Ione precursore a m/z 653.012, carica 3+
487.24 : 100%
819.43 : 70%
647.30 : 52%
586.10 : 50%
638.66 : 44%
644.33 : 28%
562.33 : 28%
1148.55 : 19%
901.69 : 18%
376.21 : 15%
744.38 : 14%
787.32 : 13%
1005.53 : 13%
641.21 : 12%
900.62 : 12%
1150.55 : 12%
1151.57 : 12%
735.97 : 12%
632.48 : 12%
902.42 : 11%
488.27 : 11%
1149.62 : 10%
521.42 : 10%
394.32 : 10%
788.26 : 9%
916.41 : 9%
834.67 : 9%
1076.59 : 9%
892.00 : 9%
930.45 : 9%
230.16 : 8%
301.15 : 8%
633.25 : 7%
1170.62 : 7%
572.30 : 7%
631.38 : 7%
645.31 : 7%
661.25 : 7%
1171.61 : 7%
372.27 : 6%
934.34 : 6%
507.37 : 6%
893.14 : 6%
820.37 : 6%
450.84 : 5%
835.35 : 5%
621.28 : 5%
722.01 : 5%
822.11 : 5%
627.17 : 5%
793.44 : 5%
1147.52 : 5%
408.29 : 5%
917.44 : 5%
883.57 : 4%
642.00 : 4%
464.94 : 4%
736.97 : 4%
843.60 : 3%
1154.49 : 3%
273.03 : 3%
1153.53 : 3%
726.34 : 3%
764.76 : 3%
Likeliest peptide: [TMT6plex]-WRENLLEHYGGTPR (almost certain)
Molecular formula: C85[13C]4H134N25[15N]O24; Monoisotopic mass: 1956.0169 Da; Share of listed intensity explained: 41%; Bonds covered: 8 of 13; Protein: Nidogen-2 (NID2, Q14112); Measured neutral mass: 1956.014 Da
Identified fragments:
487.24 : 100% (y5)
819.43 : 70% (n/a)
647.30 : 52% (parent-H2O(3+))
586.10 : 50% (b7(2+))
638.66 : 44% (n/a)
644.33 : 28% (n/a)
562.33 : 28% (n/a)
1148.55 : 19% (n/a)
901.69 : 18% (n/a)
376.21 : 15% (n/a)
744.38 : 14% (n/a)
787.32 : 13% (y7)
1005.53 : 13% (n/a)
641.21 : 12% (n/a)
900.62 : 12% (a5)
1150.55 : 12% (n/a)
1151.57 : 12% (n/a)
735.97 : 12% (b9(2+))
632.48 : 12% (n/a)
902.42 : 11% (n/a)
488.27 : 11% (y5+i)
1149.62 : 10% (n/a)
521.42 : 10% (b6(2+))
394.32 : 10% (y7(2+))
788.26 : 9% (n/a)
916.41 : 9% (y8)
834.67 : 9% (b12-H2O(2+))
1076.59 : 9% (n/a)
892.00 : 9% (b13(2+))
930.45 : 9% (n/a)
230.16 : 8% (n/a)
301.15 : 8% (n/a)
633.25 : 7% (n/a)
1170.62 : 7% (b7)
572.30 : 7% (b2)
631.38 : 7% (n/a)
645.31 : 7% (n/a)
661.25 : 7% (n/a)
1171.61 : 7% (b7+i)
372.27 : 6% (n/a)
934.34 : 6% (n/a)
507.37 : 6% (n/a)
893.14 : 6% (n/a)
820.37 : 6% (n/a)
450.84 : 5% (n/a)
835.35 : 5% (n/a)
621.28 : 5% (n/a)
722.01 : 5% (n/a)
822.11 : 5% (n/a)
627.17 : 5% (n/a)
793.44 : 5% (n/a)
1147.52 : 5% (n/a)
408.29 : 5% (b4(2+))
917.44 : 5% (y8+i)
883.57 : 4% (n/a)
642.00 : 4% (n/a)
464.94 : 4% (b5(2+))
736.97 : 4% (n/a)
843.60 : 3% (b12(2+))
1154.49 : 3% (n/a)
273.03 : 3% (n/a)
1153.53 : 3% (n/a)
726.34 : 3% (n/a)
764.76 : 3% (n/a)

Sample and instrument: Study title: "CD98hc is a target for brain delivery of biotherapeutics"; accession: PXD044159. organism=Homo sapiens. Proteins were subjected to digestion with trypsin. Spectra were recorded on Orbitrap Fusion using CID fragmentation. Fragment tolerance: 0.5 m/z.